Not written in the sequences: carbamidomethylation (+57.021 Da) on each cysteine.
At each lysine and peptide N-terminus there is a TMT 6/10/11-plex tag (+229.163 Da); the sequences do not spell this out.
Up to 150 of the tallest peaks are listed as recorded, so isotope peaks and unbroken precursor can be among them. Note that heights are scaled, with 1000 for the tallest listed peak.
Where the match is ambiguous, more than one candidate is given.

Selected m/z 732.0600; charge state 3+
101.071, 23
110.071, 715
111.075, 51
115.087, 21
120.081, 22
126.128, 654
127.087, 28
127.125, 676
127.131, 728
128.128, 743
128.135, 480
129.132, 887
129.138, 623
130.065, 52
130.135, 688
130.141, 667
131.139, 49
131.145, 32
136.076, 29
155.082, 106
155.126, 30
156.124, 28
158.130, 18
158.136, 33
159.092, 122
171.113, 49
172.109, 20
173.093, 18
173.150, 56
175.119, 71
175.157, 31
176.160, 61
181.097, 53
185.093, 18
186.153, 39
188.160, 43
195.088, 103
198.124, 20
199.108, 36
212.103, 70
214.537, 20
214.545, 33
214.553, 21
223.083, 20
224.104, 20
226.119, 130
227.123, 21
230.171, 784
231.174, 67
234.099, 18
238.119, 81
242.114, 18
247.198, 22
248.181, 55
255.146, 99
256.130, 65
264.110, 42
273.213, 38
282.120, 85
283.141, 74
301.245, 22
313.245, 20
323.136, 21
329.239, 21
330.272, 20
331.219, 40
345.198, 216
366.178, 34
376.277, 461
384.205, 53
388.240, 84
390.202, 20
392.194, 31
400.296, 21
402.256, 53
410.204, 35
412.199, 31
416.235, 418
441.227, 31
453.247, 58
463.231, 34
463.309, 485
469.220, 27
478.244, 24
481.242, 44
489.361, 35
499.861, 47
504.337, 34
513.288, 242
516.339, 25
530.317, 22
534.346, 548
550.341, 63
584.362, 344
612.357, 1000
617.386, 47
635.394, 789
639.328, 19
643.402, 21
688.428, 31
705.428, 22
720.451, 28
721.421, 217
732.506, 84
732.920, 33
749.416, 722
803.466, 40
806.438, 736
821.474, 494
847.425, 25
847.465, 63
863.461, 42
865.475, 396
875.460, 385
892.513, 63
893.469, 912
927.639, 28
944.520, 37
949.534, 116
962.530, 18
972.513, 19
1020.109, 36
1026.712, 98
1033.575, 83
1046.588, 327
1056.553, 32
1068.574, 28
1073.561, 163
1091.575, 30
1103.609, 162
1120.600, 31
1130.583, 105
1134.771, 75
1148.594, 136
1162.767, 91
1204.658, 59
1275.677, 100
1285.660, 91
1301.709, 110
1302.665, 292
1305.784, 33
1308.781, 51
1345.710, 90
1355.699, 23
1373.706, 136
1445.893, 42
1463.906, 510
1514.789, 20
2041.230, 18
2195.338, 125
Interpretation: DAPVHGSPTGPGAWTASK (confidence 99%)
Monoisotopic mass: 2193.1584 Da
Precursor error: -0.1 ppm
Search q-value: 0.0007
Taxon: Homo sapiens
Observed mass: 2193.158 Da
Ions assigned: 376.277 = y1; 463.309 = y2; 534.346 = y3; 635.394 = y4; 821.474 = y5; 892.513 = y6; 949.534 = y7; 1046.588 = y8; 1103.609 = y9; 1204.658 = y10; 1301.709 = y11; 345.198 = b1; 416.235 = b2; 513.288 = b3; 612.357 = b4; 749.416 = b5; 806.438 = b6; 893.469 = b7; 1091.575 = b9; 1148.594 = b10; 1302.665 = b12; 1373.706 = b13; 516.339 = y3-H2O; 617.386 = y4-H2O; 803.466 = y5-H2O; 875.460 = b7-H2O; 972.513 = b8-H2O; 1073.561 = b9-H2O; 1130.583 = b10-H2O; 1355.699 = b13-H2O; 388.240 = a2; 584.362 = a4; 721.421 = a5; 865.475 = a7; 1120.600 = a10; 1345.710 = a13; 127.087 = internal GP-CO; 155.082 = internal GP; 171.113 = internal PT-CO; 173.093 = internal TA; 181.097 = internal PT-H2O; 185.093 = internal SP; 195.088 = internal HG; 199.108 = internal PT; 212.103 = internal GPG; 224.104 = internal GSP-H2O; 226.119 = internal PGA; 238.119 = internal PTG-H2O; 242.114 = internal GSP; 256.130 = internal PTG; 264.110 = internal HGS-H2O; 282.120 = internal HGS; 283.141 = internal GPGA; 410.204 = internal PTGPG; 412.199 = internal PGAW; 478.244 = internal PVHGS; 481.242 = internal PTGPGA; 110.071 = imm. H; 159.092 = imm. W; 230.171 = cleaved tag; 126.128 = reporter; 127.125 = reporter; 127.131 = reporter; 128.128 = reporter; 128.135 = reporter; 129.132 = reporter; 129.138 = reporter; 130.135 = reporter; 130.141 = reporter; 131.139 = reporter; 131.145 = reporter; 111.075 = imm. H 13C; 227.123 = internal PGA 13C; 231.174 = cleaved tag 13C

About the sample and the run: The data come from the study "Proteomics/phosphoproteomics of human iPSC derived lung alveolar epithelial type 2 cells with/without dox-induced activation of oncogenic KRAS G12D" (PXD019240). The material is from Homo sapiens. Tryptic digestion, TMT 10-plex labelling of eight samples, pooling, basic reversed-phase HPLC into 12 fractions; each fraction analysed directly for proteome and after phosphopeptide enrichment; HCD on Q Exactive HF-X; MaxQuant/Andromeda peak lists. Recorded for this sample: strain: iPSC line with NKX2-1 GFP and SFTPC tdTomato reporters; material: iPSC-derived alveolar epithelial type 2 cells; genotype: doxycycline-inducible KRAS G12D in AAVS1; extract: whole proteome; tmt mix: doxycycline vs vehicle. The protease used was trypsin. Spectrometer: Q Exactive HF-X. Fragment peaks have been charge-reduced to 1+ wherever their charge could be determined.